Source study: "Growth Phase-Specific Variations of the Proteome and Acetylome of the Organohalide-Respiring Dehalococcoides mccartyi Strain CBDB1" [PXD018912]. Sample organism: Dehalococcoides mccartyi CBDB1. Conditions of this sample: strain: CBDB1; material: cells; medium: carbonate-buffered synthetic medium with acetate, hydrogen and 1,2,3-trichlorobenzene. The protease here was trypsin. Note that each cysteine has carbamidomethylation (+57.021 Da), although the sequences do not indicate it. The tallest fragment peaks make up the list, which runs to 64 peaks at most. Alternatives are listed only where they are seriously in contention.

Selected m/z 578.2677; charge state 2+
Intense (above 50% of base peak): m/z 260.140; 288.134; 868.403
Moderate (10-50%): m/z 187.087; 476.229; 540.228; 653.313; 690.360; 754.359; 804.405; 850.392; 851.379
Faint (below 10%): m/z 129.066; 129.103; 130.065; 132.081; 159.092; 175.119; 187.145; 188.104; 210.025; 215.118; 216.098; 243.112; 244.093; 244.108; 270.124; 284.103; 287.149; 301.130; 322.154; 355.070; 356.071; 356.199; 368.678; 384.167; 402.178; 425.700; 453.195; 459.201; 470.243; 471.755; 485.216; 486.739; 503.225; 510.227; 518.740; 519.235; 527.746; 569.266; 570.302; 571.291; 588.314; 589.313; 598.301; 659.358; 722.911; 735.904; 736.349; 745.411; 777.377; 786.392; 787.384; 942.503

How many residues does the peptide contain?
A total of 9 residues.

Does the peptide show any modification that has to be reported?
Yes: oxidation on M8.

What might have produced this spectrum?
TWNTISMM[Oxidation]R
Match confidence: 99%

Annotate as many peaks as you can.
- immonium W, 159.092
- y1, 175.119
- internal NT-CO, 188.104
- internal NT, 216.098
- a2, 260.140
- b2-H2O, 270.124
- b2, 288.134
- internal WN, 301.130
- y2, 322.154
- y6-H2O 2+, 368.678
- b3-H2O, 384.167
- b3, 402.178
- y7-H2O 2+, 425.700
- y3, 453.195
- y4-CH4SO, 476.229
- b4-H2O, 485.216
- b4, 503.225
- y8-H2O 2+, 518.740
- y8-NH3 2+, 519.235
- y8 2+, 527.746
- y4, 540.228
- precursor-H2O 2+, 569.266
- y5-CH4SO, 589.313
- b5-H2O, 598.301
- y5, 653.313
- y6-CH4SO, 690.360
- y6-H2O, 736.349
- y6, 754.359
- y7-CH4SO, 804.405
- y7-H2O, 850.392
- y7-NH3, 851.379
- y7, 868.403

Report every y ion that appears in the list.
y1, y2, y3, y4, y5, y6, y7 and y8.